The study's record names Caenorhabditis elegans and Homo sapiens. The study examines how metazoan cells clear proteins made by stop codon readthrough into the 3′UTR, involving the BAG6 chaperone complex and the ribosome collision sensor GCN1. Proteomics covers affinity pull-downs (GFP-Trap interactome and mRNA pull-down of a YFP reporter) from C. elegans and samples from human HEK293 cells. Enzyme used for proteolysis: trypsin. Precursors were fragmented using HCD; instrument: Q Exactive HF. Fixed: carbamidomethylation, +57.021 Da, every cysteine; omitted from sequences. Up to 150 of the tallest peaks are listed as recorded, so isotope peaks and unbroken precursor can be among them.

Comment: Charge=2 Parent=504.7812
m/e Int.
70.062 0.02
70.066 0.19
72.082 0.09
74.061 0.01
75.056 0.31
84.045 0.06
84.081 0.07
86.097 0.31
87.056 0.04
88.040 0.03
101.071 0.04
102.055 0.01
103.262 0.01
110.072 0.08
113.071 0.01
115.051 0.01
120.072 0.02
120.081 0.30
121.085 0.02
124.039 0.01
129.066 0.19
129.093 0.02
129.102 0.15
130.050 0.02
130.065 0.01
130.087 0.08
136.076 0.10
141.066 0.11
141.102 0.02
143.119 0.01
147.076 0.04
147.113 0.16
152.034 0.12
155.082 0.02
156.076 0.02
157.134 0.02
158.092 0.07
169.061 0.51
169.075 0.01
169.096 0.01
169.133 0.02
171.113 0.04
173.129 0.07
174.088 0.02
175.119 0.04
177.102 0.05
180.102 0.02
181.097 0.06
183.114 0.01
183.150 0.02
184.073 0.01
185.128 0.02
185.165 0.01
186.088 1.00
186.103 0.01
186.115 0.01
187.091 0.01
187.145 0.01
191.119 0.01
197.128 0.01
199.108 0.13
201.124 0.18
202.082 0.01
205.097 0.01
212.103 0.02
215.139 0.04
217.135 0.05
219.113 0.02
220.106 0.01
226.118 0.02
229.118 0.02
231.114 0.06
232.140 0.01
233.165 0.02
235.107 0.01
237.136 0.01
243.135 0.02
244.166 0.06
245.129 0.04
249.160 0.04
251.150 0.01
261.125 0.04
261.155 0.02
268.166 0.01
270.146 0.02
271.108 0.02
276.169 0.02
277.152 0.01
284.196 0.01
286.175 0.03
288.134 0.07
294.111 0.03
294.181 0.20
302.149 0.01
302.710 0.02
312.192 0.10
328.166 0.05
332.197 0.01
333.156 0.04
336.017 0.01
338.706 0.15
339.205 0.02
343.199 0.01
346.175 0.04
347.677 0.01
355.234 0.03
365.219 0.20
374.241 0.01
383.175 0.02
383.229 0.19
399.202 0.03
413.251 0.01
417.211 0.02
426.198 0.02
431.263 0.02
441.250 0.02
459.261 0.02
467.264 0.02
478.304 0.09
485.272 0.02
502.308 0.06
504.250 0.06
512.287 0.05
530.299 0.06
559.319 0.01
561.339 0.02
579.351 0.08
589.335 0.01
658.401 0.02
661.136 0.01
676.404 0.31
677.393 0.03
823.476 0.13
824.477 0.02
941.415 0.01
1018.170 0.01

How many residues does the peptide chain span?
9 amino acid residues.

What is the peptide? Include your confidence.
GQFPTIAFK
How sure: high

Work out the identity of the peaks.
70.07 = P immonium, 74.06 = T immonium, 84.05 = Q-17 immonium, 84.08 = K-17 immonium, 86.10 = L/I immonium, 101.07 = Q immonium, 120.08 = F immonium, 121.09 = F immonium M+1, 129.10 = y1-18, 130.09 = y1-17, 147.11 = y1, 157.13 = IA-28 internal, 158.09 = a2, 169.06 = b2-17, 171.11 = PT-28 internal, 181.10 = PT-18 internal, 185.13 = IA internal, 186.09 = b2, 187.09 = b2 M+1, 187.15 = TI-28 internal, 191.12 = AF-28 internal, 197.13 = TI-18 internal, 199.11 = PT internal, 215.14 = TI internal, 217.14 = FP-28 internal, 219.11 = AF internal, 245.13 = FP internal, 268.17 = TIA-18 internal, 276.17 = y2-18, 277.15 = y2-17, 286.18 = TIA internal, 294.18 = y2, 312.19 = PTI internal, 328.17 = FPT-18 internal, 332.20 = IAF internal, 333.16 = b3, 338.71 = y6^2, 339.21 = y6^2 M+1, 346.18 = FPT internal, 365.22 = y3, 383.23 = PTIA internal, 459.26 = FPTI internal, 467.26 = y8-18^2, 478.30 = y4, 530.30 = PTIAF internal, 561.34 = y5-18, 579.35 = y5, 676.40 = y6, 823.48 = y7, 824.48 = y7 M+1

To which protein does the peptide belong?
Guanine nucleotide-binding protein-like 3 homolog (nst-1, Q21086, Caenorhabditis elegans), residues 203 to 211.

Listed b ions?
b2 and b3.

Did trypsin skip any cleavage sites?
None.